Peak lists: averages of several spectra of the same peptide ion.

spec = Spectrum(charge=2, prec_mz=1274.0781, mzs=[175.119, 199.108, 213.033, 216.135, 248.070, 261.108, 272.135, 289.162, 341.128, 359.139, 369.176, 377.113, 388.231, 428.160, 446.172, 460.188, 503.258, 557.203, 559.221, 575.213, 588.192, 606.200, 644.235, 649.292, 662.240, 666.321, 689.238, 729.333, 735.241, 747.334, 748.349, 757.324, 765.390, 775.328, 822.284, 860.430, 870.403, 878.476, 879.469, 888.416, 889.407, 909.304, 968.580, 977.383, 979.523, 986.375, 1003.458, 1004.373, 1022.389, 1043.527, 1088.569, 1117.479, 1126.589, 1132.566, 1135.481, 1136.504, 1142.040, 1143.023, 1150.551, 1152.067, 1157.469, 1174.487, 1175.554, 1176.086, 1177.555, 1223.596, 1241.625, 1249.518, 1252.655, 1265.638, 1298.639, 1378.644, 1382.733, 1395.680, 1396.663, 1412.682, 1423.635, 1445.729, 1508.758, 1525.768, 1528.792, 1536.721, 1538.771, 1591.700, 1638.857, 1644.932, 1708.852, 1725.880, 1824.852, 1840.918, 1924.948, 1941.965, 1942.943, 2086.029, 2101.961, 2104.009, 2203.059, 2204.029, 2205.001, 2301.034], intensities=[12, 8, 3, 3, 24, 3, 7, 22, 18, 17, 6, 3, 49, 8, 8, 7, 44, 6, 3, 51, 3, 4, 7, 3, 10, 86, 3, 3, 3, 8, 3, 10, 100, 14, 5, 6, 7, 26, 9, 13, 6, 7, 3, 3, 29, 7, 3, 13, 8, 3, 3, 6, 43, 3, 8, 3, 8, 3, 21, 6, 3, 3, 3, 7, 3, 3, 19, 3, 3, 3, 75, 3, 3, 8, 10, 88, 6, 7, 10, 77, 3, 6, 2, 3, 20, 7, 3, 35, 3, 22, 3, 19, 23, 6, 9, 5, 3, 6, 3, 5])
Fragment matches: y1 at 175.12, internal PT at 199.11, b2 at 248.07, y2-NH3 at 272.14, y2 at 289.16, internal C(+57.02)PT-H2O at 341.13, internal C(+57.02)PT at 359.14, internal C(+57.02)TD at 377.11, y3 at 388.23, b4-H2O at 428.16, b4 at 446.17, internal PTC(+57.02)T at 460.19, y4 at 503.26, internal PTC(+57.02)TD at 575.21, b5-H2O at 588.19, b5 at 606.20, y5-NH3 at 649.29, internal PTC(+57.02)TDS at 662.24, y5 at 666.32, b6-H2O at 689.24, y6 at 765.39, b7 at 822.28, y7 at 878.48, y7 M+1 at 879.47, b8 at 909.30, y8 at 979.52, b9-H2O at 1004.37, b9 at 1022.39, b10-H2O at 1117.48, y9 at 1126.59, b10 at 1135.48, b10 M+1 at 1136.50, y20-NH3^2+ at 1142.04, y20^2+ at 1150.55, y10-H2O at 1223.60, y10 at 1241.63, b11 at 1249.52, y11 at 1298.64, y12 at 1412.68, y13-NH3 at 1508.76, y13 at 1525.77, y14 at 1638.86, y15-NH3 at 1708.85, y15 at 1725.88, y16 at 1840.92, y17-NH3 at 1924.95, y17 at 1941.97, y17 M+1 at 1942.94, y19 at 2203.06, y19 M+1 at 2204.03, y19 M+2 at 2205.00
Best candidate: SC(+57.02)PTC(+57.02)TDSLLNGDFTIVYDVNR - high, 99%
Molecular formula: C107H167N29O39S2
Theoretical neutral mass: 2546.1417 Da
Matched intensity: 81%
Cleavages seen: 20 of 21
Protein: Inter-alpha-trypsin inhibitor heavy chain H3 (Itih3, Q61704)
Position in protein: 235-256

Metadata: The analysed material came from Mus musculus. MS/MS fragmentation: HCD.